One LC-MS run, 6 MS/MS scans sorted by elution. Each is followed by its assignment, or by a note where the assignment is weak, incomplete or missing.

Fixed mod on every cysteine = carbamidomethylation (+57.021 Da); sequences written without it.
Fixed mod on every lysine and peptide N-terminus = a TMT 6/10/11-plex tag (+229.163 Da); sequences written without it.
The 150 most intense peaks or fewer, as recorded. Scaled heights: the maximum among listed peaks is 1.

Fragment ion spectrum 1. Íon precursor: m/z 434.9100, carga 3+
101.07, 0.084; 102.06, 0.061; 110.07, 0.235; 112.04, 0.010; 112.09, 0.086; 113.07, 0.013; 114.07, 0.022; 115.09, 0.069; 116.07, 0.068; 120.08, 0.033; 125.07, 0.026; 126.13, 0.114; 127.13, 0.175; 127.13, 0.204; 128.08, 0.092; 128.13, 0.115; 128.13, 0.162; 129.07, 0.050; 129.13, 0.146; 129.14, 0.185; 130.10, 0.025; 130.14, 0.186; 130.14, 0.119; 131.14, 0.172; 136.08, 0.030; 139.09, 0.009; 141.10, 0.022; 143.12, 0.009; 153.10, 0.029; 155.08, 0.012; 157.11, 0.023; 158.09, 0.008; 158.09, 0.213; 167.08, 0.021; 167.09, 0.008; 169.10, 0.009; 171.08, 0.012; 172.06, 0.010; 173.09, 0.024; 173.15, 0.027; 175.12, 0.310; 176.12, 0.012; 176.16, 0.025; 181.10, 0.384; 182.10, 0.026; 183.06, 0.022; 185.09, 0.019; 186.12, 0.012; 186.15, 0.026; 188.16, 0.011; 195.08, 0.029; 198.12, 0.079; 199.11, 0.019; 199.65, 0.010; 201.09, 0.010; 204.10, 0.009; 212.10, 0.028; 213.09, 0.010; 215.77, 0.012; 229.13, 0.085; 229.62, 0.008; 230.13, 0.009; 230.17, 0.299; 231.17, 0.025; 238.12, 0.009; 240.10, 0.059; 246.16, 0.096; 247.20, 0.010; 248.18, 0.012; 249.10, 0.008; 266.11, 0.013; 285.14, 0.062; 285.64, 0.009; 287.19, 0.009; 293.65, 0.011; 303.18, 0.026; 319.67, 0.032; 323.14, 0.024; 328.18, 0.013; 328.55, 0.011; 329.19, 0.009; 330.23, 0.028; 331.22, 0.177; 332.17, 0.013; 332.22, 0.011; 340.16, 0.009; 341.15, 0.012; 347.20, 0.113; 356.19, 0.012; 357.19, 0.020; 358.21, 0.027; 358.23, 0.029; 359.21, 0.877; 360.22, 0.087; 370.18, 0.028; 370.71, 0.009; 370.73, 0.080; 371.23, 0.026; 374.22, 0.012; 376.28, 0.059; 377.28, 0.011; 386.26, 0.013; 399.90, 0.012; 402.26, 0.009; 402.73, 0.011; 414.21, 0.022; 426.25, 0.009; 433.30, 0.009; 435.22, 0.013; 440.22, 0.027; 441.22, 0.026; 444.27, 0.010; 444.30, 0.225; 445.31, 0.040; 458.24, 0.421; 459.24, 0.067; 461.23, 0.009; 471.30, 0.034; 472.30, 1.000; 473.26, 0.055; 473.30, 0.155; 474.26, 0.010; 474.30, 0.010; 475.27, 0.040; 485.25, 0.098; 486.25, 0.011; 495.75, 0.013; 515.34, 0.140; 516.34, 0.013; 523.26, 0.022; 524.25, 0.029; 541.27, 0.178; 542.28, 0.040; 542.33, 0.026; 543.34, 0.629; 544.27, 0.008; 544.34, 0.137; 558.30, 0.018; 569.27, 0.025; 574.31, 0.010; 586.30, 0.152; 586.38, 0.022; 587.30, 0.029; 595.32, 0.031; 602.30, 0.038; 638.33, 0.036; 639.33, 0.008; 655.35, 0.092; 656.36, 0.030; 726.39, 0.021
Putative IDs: no peptide assigned

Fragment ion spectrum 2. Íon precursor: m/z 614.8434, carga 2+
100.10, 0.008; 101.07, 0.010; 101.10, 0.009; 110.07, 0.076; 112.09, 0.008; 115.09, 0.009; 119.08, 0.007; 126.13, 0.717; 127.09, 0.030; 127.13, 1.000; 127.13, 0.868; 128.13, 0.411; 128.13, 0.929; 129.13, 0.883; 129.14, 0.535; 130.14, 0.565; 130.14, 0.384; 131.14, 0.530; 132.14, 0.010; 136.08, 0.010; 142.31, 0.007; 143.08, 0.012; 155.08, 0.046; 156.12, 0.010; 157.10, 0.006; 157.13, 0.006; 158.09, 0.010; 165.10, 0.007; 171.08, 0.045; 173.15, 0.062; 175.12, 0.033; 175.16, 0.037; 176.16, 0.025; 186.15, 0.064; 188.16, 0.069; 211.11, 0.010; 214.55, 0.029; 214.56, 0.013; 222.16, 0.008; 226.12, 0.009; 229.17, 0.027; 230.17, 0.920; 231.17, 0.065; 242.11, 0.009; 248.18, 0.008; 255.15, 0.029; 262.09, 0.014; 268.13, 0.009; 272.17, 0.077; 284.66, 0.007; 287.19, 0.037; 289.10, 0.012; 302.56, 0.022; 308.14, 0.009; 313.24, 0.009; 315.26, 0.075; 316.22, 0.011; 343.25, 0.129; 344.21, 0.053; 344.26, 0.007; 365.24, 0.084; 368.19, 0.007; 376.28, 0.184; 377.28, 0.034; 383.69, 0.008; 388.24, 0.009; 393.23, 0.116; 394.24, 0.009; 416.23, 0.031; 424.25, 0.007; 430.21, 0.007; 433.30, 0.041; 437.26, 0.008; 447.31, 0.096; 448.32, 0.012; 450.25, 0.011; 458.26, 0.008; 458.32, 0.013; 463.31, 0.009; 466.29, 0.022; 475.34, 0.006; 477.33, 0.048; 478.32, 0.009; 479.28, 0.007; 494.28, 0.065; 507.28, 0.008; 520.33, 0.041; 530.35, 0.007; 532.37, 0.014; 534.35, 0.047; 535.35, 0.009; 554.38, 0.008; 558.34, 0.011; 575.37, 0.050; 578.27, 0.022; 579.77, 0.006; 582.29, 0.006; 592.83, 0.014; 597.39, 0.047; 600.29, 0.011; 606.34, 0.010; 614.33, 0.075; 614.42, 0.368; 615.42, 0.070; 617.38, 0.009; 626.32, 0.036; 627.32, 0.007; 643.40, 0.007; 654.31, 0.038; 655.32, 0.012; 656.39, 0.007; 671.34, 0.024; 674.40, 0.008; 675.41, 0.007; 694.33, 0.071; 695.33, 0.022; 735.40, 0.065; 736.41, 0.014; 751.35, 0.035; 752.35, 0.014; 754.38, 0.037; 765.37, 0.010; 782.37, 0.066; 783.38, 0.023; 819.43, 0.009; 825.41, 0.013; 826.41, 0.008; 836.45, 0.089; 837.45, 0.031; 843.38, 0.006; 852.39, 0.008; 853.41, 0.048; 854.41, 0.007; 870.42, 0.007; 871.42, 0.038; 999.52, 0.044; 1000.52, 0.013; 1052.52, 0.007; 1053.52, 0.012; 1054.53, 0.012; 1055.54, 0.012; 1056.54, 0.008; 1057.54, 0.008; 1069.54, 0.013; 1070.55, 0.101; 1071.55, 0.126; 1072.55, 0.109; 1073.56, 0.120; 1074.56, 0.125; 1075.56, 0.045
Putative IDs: no confident match

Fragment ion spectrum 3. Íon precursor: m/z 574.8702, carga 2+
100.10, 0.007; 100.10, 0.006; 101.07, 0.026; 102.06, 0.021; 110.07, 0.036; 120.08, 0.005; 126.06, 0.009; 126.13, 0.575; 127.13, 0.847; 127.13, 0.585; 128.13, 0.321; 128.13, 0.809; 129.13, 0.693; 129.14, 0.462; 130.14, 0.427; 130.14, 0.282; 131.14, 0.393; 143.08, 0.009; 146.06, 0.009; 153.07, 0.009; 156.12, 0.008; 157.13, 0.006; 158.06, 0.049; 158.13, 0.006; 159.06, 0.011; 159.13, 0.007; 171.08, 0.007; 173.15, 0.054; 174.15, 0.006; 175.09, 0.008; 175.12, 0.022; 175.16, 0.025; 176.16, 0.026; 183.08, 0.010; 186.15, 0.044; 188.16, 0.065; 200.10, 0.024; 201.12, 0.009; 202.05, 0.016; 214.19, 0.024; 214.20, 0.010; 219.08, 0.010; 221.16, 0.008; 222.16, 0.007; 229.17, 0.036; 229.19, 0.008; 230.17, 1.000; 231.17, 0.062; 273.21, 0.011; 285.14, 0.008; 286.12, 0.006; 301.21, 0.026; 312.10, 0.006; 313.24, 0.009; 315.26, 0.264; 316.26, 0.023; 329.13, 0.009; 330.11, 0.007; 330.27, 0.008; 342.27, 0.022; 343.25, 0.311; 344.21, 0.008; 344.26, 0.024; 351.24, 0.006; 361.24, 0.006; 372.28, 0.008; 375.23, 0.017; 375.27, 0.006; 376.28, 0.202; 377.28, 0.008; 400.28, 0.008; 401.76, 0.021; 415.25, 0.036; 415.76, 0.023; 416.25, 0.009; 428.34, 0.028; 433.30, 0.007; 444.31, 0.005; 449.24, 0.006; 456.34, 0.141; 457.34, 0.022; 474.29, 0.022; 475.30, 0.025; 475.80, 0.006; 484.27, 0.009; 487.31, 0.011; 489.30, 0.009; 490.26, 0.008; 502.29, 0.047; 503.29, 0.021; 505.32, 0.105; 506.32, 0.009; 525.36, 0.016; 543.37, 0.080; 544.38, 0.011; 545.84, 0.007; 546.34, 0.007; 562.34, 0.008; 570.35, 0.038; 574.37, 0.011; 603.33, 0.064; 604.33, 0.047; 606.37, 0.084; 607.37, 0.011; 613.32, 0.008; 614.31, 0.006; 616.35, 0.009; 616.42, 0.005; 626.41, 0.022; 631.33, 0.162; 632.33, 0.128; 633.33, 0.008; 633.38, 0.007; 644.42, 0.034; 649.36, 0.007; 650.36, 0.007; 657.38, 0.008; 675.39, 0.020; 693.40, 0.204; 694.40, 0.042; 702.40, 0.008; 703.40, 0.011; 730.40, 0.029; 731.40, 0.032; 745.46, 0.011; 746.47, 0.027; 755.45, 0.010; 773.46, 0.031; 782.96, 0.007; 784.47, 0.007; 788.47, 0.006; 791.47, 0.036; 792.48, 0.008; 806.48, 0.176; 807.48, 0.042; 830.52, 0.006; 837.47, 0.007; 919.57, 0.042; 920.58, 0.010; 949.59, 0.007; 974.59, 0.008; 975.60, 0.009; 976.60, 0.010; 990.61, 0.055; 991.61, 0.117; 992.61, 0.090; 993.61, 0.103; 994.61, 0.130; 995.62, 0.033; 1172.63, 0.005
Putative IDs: none found

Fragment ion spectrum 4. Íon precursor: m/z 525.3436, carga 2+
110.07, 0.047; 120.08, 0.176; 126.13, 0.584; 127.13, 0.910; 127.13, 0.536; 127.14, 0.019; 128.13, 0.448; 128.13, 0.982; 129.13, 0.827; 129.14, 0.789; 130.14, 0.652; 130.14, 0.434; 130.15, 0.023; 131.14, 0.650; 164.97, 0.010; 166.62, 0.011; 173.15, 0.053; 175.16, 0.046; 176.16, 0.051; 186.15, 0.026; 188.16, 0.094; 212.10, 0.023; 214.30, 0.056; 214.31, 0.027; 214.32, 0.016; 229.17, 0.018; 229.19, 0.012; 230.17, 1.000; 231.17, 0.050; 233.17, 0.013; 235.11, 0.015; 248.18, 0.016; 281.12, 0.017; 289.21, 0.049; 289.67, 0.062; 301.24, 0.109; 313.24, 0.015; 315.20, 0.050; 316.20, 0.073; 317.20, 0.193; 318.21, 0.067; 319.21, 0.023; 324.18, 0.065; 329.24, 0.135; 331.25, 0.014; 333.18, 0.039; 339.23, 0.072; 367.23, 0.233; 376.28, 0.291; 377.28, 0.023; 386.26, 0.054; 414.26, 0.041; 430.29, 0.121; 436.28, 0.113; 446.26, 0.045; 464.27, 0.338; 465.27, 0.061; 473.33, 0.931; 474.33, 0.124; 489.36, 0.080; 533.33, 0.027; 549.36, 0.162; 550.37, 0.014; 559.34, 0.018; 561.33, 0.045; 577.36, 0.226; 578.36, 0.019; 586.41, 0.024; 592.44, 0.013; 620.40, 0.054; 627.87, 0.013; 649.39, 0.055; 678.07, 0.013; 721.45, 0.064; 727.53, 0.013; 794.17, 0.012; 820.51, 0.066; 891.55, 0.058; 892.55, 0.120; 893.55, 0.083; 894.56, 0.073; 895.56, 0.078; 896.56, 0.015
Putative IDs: none found

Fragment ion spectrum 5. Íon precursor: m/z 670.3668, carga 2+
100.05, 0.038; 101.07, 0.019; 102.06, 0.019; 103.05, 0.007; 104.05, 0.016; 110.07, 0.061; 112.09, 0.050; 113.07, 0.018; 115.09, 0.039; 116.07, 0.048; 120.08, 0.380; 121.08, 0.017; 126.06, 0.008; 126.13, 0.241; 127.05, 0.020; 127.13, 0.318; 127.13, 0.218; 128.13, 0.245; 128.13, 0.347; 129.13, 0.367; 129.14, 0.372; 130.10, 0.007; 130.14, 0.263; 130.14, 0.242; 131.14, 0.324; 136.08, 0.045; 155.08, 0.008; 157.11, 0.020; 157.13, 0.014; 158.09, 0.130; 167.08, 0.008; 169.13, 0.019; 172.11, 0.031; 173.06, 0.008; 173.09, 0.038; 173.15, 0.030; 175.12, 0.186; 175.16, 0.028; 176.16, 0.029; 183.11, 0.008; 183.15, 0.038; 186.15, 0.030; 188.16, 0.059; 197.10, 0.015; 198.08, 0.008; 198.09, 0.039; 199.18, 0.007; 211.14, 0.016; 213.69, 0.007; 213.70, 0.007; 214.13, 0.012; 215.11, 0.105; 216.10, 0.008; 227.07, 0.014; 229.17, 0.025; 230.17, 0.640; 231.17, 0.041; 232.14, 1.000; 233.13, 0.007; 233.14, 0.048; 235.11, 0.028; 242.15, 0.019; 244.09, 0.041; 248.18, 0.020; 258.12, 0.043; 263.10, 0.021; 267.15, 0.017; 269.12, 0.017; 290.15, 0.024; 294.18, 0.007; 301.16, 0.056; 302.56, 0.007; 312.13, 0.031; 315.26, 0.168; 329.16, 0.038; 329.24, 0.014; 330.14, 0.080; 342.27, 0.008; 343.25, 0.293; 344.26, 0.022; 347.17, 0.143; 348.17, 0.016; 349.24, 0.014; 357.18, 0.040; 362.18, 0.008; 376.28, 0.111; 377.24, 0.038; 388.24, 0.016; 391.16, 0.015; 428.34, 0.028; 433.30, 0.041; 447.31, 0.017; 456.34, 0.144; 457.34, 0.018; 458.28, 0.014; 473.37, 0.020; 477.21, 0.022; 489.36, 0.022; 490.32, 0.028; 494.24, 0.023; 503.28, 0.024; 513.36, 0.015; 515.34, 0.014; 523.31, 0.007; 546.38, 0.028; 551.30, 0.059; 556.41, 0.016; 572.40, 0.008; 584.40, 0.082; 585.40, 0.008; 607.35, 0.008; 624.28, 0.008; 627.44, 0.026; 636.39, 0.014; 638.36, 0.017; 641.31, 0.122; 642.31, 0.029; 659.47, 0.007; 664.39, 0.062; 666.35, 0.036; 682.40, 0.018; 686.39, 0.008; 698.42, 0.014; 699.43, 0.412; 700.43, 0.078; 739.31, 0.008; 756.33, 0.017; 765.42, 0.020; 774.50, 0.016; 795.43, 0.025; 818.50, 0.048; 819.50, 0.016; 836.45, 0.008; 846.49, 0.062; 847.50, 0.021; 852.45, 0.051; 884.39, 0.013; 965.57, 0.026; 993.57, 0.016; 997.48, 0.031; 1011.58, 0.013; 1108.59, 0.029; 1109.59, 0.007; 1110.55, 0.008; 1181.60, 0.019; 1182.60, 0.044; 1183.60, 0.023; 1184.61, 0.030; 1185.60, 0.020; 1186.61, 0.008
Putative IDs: unassigned

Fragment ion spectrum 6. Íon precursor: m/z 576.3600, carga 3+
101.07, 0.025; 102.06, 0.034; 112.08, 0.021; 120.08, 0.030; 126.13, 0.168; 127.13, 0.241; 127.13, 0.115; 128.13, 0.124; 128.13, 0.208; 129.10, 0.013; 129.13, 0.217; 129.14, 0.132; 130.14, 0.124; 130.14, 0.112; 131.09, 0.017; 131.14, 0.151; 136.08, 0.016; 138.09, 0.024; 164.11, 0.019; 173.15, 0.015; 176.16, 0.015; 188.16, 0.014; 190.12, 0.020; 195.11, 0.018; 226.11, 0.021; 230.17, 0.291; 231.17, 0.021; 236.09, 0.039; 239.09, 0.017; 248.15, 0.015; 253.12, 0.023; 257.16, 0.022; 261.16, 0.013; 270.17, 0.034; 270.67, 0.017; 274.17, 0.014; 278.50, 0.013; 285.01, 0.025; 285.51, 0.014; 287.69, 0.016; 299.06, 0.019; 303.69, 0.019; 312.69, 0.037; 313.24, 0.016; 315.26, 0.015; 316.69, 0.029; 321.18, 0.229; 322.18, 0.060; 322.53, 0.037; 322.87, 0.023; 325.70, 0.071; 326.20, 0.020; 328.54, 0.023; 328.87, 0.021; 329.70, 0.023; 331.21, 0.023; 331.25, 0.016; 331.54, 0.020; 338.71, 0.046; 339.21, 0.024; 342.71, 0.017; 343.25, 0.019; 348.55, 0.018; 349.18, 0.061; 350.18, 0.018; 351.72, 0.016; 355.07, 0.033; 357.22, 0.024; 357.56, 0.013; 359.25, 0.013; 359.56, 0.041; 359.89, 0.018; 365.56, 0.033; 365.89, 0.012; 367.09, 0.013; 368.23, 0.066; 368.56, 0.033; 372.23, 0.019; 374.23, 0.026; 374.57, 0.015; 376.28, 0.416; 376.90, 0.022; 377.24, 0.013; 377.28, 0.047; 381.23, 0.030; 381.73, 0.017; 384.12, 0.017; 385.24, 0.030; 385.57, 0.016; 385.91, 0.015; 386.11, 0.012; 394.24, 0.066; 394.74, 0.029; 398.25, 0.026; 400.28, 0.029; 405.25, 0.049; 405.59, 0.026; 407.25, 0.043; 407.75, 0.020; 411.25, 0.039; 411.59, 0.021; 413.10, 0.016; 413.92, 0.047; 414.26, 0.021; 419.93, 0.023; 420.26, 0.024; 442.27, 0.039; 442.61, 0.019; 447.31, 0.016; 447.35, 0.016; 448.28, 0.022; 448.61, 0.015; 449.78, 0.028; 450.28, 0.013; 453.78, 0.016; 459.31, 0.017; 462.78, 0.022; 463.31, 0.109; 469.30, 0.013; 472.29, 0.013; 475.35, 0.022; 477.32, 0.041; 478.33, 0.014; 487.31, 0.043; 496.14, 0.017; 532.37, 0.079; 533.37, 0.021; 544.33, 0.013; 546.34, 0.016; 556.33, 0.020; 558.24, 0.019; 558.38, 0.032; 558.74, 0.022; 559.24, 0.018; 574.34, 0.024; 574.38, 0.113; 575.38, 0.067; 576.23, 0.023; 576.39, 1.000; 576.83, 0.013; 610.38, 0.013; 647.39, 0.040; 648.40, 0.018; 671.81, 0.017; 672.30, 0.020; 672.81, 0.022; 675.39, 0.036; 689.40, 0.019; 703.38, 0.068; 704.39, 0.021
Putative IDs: no confident match

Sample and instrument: Species: Mus musculus. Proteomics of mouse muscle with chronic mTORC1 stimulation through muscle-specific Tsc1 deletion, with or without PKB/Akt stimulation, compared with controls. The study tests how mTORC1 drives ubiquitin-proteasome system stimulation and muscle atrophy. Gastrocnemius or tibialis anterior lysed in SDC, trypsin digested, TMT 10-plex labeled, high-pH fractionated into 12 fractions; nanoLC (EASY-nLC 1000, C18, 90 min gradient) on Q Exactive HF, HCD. Sample conditions: material: skeletal muscle. For digestion, trypsin was used. Data acquired on Q Exactive HF.